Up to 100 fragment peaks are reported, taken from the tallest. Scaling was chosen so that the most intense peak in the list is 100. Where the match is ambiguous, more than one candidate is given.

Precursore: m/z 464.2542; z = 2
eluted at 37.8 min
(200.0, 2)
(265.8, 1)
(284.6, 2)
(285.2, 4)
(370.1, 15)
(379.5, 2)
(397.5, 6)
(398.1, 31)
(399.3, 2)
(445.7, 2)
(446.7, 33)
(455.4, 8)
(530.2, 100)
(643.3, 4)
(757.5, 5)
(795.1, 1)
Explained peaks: y_6 530.2; y_7 643.3; y_8 757.5; y_8++ 379.5; b_3 285.2; b_4 398.1; a_4 or y_8-H2O++ 370.1; parent-H2O++ 455.4; b_4 iso1 399.3
First choice: GLNIPSGGGR - 0.80

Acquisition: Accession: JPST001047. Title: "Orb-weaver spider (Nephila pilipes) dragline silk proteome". Species of origin: Nephila pilipes. Sample details: material: dragline silk. Proteins were cut into peptides with trypsin. Acquisition instrument: LTQ Orbitrap. Fragment tolerance: 0.5 m/z.